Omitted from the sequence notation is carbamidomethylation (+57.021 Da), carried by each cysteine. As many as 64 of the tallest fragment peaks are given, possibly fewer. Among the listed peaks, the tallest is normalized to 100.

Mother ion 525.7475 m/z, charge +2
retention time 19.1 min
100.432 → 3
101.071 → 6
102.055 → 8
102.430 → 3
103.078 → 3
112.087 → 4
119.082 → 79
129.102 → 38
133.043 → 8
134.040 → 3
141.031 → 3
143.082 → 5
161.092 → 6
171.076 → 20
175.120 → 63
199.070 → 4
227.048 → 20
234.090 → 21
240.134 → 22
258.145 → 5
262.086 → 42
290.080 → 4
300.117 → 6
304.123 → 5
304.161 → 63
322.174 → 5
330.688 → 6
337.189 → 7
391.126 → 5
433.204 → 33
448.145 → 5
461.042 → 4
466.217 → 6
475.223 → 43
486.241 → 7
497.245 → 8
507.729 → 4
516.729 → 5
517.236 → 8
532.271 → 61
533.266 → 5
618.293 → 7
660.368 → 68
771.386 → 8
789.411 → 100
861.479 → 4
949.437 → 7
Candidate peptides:
1) TCEKVEER | 99%
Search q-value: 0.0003
Organism: Homo sapiens
Measured neutral mass: 1049.480 Da
Stretches of unproven order: none
Marked peaks: y6 at 789.411, y5 at 660.368, y1 at 175.120, y2 at 304.161, y4 at 532.271, y7 2+ at 475.223, b2 at 262.086, y3 at 433.204, internal EK-H2O at 240.134, a2 at 234.090, precursor-NH3 2+ at 517.236, E immonium at 102.055, C(cam) immonium at 133.043, y7 at 949.437, b5 at 618.293, y5 2+ at 330.688, y7-H2O 2+ at 466.217, internal EK at 258.145, b3 at 391.126, y5-NH3 2+ at 322.174, R-NH3 immonium at 112.087, internal CE at 290.080

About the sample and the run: organism=Homo sapiens. Experimental condition: run type: fraction series; material: kidney cortex biopsy, pooled; fraction: gel slice 03. Proteins were digested with trypsin. Mass spectrometer: Q Exactive HF.